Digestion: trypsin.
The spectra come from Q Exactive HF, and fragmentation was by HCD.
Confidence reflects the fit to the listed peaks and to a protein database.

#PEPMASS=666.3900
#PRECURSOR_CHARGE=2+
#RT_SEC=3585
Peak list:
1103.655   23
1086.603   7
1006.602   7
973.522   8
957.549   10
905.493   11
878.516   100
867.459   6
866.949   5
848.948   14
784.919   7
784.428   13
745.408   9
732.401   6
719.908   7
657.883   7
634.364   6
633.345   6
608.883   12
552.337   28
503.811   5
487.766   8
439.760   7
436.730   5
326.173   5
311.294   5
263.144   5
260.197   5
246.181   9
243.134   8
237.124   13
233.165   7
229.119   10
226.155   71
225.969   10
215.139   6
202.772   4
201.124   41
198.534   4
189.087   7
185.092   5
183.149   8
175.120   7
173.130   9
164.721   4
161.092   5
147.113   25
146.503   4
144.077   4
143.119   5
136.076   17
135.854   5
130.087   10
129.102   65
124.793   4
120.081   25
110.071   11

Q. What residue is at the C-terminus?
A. K, that is, lysine.

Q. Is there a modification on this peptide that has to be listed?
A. No reportable modification.

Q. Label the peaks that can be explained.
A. y(1) +K 147.113, y(2) +V 246.181, y(7) 878.516, y(7)++ 439.760, y(8) +K 1006.602, y(8)++ 503.811, y(9) +P 1103.655, y(9)++ 552.337, y(10)++ +L 608.883, b(2) +DL 229.119, b(3) +P 326.173, b(8) 973.522, b(9) +L 1086.603, y(1)-H2O 129.102, y(1)-NH3 130.087, a(2) 201.124, precursor-NH3++ 657.883, int. PK 226.155, int. PFFQL 633.345, int. PKPFFQ 745.408, immonium F 120.081

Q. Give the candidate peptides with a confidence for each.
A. DLPKPFFQLVK
Posterior probability: 0.99